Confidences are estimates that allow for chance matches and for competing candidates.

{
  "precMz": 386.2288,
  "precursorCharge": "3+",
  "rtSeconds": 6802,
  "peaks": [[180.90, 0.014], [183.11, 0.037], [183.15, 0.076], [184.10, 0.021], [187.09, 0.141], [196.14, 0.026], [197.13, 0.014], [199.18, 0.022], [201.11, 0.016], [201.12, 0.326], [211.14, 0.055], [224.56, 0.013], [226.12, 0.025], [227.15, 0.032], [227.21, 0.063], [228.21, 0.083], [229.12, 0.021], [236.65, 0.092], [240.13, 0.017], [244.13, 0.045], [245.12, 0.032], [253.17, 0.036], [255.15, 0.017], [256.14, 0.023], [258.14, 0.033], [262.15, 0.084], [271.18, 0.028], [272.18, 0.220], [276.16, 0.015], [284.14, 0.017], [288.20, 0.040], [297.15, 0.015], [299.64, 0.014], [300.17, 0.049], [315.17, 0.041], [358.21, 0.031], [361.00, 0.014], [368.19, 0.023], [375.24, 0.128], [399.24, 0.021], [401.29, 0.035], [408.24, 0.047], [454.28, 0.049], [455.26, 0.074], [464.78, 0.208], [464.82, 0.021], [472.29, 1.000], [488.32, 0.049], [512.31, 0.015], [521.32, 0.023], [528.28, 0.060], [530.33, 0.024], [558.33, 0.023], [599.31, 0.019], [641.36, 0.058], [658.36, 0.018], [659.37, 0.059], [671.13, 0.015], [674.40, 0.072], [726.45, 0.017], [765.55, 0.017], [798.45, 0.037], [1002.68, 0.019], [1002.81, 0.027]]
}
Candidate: DLIREELLR
Probability correct: 99%
Modifications: none
Calculated monoisotopic mass: 1155.6612 Da
Error: +2.9 ppm
Intensity explained: 25%
Cleavages seen: 7 of 8
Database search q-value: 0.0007
Protein match: Putative nickel-responsive regulator (CT0472, Q8KF60)
Position in protein: 37-45
Taxon: Chlorobaculum tepidum
Order not shown by the fragments: L8-R9
Peak assignments: 201.12 a2, 229.12 b2, 271.18 y2-17, 288.20 y2, 399.24 y6-18^2, 401.29 y3, 408.24 y6^2, 464.78 y7^2, 512.31 y4-18, 521.32 y8^2, 528.28 int IREE, 530.33 y4, 641.36 y5-18, 659.37 y5, 798.45 y6-17

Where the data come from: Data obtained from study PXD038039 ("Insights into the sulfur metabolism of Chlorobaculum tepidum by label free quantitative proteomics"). In terms of species, the sample is from Chlorobaculum tepidum TLS. The sample: material: whole cell lysate; time: 40 hours post incubation. Proteins were subjected to digestion with trypsin. Method used for fragmentation: HCD.